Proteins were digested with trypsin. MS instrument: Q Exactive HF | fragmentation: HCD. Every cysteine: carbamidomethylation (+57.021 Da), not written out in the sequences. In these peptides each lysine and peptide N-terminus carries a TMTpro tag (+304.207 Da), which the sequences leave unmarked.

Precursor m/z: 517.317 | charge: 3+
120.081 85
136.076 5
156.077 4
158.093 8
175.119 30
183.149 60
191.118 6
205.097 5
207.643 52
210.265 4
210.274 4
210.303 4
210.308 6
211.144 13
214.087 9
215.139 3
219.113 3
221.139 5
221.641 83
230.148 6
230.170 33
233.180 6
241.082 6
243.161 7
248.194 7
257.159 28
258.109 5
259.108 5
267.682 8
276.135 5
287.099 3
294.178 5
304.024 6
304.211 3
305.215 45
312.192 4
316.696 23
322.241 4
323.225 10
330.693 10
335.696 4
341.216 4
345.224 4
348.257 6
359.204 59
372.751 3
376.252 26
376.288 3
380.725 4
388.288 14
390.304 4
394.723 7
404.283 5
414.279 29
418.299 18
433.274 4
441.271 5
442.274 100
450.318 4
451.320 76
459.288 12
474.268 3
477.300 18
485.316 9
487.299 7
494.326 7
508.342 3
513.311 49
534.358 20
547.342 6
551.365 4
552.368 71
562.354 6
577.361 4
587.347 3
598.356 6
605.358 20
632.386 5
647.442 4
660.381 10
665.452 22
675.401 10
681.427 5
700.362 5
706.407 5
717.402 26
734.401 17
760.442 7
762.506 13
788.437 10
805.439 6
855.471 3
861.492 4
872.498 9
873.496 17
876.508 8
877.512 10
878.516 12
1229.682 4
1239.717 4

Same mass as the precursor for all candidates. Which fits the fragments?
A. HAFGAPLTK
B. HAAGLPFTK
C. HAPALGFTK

HAFGAPLTK, choice A.

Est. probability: 99%
Peaks accounted for: 442.274 b1, 120.081 F immonium, 221.641 b1^2, 451.320 y1, 552.368 y2, 183.149 internal PL-CO, 359.204 b4^2, 513.311 b2, 305.215 whole tag, 414.279 a1, 257.159 b2^2, 717.402 b4, 665.452 y3, 534.358 y2-H2O, 211.144 internal PL, 762.506 y4, 660.381 b3, 330.693 b3^2, 788.437 b5, 485.316 a2, 267.682 y2-H2O^2, 394.723 b5^2, 760.442 a5, 191.118 internal AF-CO, 205.097 internal FG, 632.386 a3, 276.135 internal AFG, 312.192 internal PLT, 647.442 y3-H2O, 215.139 internal LT, 372.751 y4-H2O^2, 219.113 internal AF